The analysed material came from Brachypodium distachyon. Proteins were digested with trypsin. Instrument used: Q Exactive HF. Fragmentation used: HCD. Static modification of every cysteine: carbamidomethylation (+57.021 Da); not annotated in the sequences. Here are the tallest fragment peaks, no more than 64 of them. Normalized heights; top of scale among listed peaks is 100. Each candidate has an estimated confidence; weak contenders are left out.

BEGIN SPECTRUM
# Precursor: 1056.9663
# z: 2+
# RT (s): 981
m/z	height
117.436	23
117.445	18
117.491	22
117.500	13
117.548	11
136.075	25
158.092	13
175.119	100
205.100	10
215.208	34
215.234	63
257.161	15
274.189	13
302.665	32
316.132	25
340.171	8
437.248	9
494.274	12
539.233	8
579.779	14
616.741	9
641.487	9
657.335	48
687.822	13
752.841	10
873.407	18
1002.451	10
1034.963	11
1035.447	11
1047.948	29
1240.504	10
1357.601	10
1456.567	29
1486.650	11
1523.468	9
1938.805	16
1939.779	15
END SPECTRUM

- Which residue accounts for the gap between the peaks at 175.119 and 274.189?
  Observed difference: 99.070. Matching residue: valine (V). Residue mass: 99.068.

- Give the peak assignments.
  [(175.119, "y1"), (274.189, "y2"), (437.248, "y3"), (494.274, "y4"), (657.335, "y5"), (873.407, "y7"), (1002.451, "y8"), (579.779, "y9²⁺"), (687.822, "y11²⁺"), (1240.504, "b10"), (1456.567, "b12"), (1938.805, "b16"), (158.092, "y1-NH3"), (257.161, "y2-NH3"), (1357.601, "y11-NH3"), (1486.650, "y12-NH3"), (316.132, "b3-H2O"), (205.100, "a2"), (1047.948, "parent-H2O²⁺"), (136.075, "immonium Y")]

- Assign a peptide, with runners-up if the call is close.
  MTTFEESERESEYGYVR
Reliability: 99%

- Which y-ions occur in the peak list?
  y1, y2, y3, y4, y5, y7, y8, y9 and y11.

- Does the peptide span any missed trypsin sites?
  The peptide has 1, after R9.